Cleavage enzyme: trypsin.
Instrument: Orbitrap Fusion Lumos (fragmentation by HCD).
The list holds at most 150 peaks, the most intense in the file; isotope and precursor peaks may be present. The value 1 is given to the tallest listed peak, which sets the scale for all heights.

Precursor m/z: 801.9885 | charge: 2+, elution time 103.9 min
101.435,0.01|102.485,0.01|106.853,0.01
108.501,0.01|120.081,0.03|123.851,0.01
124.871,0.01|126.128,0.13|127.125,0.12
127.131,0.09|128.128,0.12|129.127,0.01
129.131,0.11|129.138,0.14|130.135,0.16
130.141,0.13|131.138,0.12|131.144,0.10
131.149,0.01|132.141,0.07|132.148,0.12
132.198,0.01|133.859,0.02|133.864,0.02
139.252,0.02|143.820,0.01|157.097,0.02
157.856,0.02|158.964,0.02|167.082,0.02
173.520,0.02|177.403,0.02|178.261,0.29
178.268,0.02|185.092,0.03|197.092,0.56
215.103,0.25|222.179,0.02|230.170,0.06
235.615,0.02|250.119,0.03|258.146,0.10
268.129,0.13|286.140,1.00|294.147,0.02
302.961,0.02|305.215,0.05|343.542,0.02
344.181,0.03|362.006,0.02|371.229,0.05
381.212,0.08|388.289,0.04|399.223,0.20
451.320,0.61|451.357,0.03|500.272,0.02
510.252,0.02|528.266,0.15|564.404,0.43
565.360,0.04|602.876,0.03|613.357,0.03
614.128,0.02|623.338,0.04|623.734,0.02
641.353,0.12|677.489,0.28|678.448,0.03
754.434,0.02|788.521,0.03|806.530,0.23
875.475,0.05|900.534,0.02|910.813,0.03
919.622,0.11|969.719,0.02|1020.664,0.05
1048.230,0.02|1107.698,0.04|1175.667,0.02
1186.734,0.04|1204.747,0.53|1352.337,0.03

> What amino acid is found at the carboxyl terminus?
Lysine, symbol K.

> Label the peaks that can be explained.
451.320: y1 +K[+304.2071], 564.404: y2 +L, 677.489: y3 +L, 806.530: y4 +E, 919.622: y5 +L, 1020.664: y6 +T, 1107.698: y7 +S, 1204.747: y8 +P, 602.876: y8++, 215.103: b2 +[+42.0106]-TA, 286.140: b3 +A, 399.223: b4 +L, 788.521: y4-H2O, 1186.734: y8-H2O, 197.092: b2-H2O, 268.129: b3-H2O, 381.212: b4-H2O, 258.146: a3, 371.229: a4, 157.097: internal-PS-CO, 167.082: internal-PS-H2O, 185.092: internal-PS, 344.181: internal-TLE, 528.266: internal-PSTLE, 641.353: internal-PSTLEL, 305.215: whole tag, 126.128: reporter ion, 127.125: reporter ion, 127.131: reporter ion, 128.128: reporter ion, 129.127: reporter ion, 129.131: reporter ion, 129.138: reporter ion, 130.135: reporter ion, 130.141: reporter ion, 131.138: reporter ion, 131.144: reporter ion, 131.149: reporter ion, 132.141: reporter ion, 132.148: reporter ion

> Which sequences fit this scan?
[+42.0106]-TAALPSTLELLK[+304.2071] (prob. 99%)

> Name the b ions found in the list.
b2, b3 and b4.